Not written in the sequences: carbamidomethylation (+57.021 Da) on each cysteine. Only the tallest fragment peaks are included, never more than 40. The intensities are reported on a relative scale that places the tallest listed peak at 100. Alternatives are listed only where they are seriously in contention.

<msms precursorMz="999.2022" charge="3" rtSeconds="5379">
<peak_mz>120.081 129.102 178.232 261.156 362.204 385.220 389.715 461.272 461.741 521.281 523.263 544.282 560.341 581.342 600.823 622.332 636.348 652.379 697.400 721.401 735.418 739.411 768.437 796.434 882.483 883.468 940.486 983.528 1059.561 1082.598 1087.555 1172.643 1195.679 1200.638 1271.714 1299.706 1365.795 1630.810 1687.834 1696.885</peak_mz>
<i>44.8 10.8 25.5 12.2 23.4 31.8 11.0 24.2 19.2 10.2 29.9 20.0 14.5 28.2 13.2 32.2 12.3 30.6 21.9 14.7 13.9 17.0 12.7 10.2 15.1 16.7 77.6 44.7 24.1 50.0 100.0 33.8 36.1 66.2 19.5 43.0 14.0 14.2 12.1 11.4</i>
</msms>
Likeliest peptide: REVPVASGSGFIVSEDGLIVTNAHVVTNK (0.99)
Molecular formula: C131H215N37O43 | Theoretical neutral mass: 2994.5774 Da | Error: +2.4 ppm | Backbone bonds with an ion: 22 of 28 | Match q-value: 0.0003 | Source protein: Serine protease HTRA1 (HTRA1, Q92743) | Taxon: Homo sapiens
Labelled peaks: 120.081 [imm. F]; 129.102 [y1-H2O]; 261.156 [y2]; 362.204 [y3]; 385.220 [b3]; 389.715 [b8-H2O(2+)]; 461.272 [y4]; 461.741 [b10-H2O(2+)]; 544.282 [b11(2+)]; 560.341 [y5]; 581.342 [b5]; 600.823 [b12(2+)]; 652.379 [b6]; 697.400 [y6]; 721.401 [b7-H2O]; 739.411 [b7]; 768.437 [y7]; 796.434 [b8]; 882.483 [y8]; 883.468 [b9]; 940.486 [b10]; 983.528 [y9]; 1059.561 [a11]; 1082.598 [y10]; 1087.555 [b11]; 1172.643 [a12]; 1195.679 [y11]; 1200.638 [b12]; 1271.714 [a13]; 1299.706 [b13]; 1365.795 [y13]; 1630.810 [b16]; 1687.834 [b17]; 1696.885 [y16]

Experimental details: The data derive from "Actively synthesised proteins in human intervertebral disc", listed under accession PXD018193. Species of origin: Homo sapiens. Sample details: material: nucleus pulposus; treatment: ex vivo explant culture with heavy arginine and lysine in hypoxia (1% oxygen); time: 7 days; medium: arginine- and lysine-free alpha-MEM with 10% dialysed FBS, Arg6 and Lys4. Protein digestion was performed with trypsin. The fragmentation method was HCD, and the measurements were made on Orbitrap Fusion Lumos.